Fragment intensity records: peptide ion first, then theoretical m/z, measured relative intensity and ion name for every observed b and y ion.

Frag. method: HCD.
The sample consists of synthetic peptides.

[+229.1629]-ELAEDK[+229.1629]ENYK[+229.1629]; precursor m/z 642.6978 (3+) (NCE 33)
359.213 190 b1
376.276 190 y1
472.297 95 b2
539.339 95 y2
543.334 48 b3
570.345 999 y5++
572.834 95 b6++
627.858 190 y6++
637.356 476 b7++
653.382 143 y3
672.377 95 b4
692.380 95 y7++
694.377 95 b8++
727.898 143 y8++
775.909 48 b9++
782.425 48 y4
784.440 238 y9++
787.404 476 b5

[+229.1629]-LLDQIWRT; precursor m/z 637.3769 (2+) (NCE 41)
120.066 20 y1
276.167 70 y2
343.254 360 b1
456.338 220 b2
462.246 70 y3
571.365 999 b3
575.330 40 y4
577.848 40 b7++
699.424 729 b4
703.389 430 y5
812.508 220 b5
818.416 60 y6
931.500 80 y7
998.587 60 b6

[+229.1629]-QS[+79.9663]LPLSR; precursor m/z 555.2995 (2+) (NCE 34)
175.119 759 y1
262.151 190 y2
358.229 490 b1
375.235 30 y3
472.288 999 y4
525.227 110 b2
585.372 689 y5
638.311 120 b3
752.370 20 y6
848.448 100 b5
935.480 40 b6

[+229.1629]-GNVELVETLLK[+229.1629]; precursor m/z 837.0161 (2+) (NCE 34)
287.192 170 b1
376.276 999 y1
401.235 340 b2
489.360 440 y2
500.303 320 b3
602.444 200 y3
629.346 579 b4
703.492 310 y4
742.430 410 b5
832.534 310 y5
841.498 320 b6
931.603 180 y6
970.541 190 b7
1044.687 150 y7
1071.588 130 b8
1173.729 120 y8
1184.672 120 b9
1272.798 40 y9
1297.756 100 b10
1386.841 20 y10

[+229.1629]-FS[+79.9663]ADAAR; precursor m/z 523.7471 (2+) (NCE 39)
175.119 659 y1
246.156 60 y2
317.193 999 y3
377.239 140 b1
432.220 50 y4
503.257 140 y5
544.237 20 b2
730.301 100 b4
801.338 50 b5
872.375 10 b6

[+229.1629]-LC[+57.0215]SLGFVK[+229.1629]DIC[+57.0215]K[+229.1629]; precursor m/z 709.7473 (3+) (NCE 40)
343.254 819 b1
376.276 999 y1
503.285 500 b2
536.306 749 y2
561.341 170 y5++
590.317 599 b3
610.875 110 y6++
649.390 929 y3
682.412 140 b8++
684.410 90 y7++
703.401 370 b4
712.920 210 y8++
739.926 759 b9++
760.422 599 b5
764.417 569 y4
769.462 120 y9++
796.468 70 b10++
812.978 120 y10++
876.483 50 b11++
892.994 240 y11++
907.491 569 b6
1006.559 290 b7
1121.675 170 y5
1220.744 80 y6
1367.812 30 y7
1424.834 100 y8
1478.844 40 b9
1537.918 30 y9
1624.950 20 y10
1784.980 20 y11

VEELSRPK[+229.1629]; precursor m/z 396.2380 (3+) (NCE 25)
229.118 130 b2
315.218 10 y3++
358.161 10 b3
358.734 90 y4++
376.276 20 y1
415.276 180 y5++
473.328 60 y2
479.798 999 y6++
544.319 819 y7++